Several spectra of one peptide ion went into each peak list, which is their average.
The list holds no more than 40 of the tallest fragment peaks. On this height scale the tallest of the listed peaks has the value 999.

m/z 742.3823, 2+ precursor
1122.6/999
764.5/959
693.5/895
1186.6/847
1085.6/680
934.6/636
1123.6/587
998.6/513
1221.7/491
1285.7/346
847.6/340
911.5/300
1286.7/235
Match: VVVTSSM[+15.9949]AAVAYNR - 99%
PTMs: oxidation on M7
Calculated monoisotopic mass: 1482.7501 Da
Explained intensity: 61%
What each peak is: 693.5 y6, 764.5 y7, 911.5 y8, 998.6 y9, 1085.6 y10, 1186.6 y11, 1285.7 y12, 1286.7 y12 13C

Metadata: The sample material stems from Zea mays. The fragments were produced by HCD. MS2 resolution: low (0.5 m/z tolerance).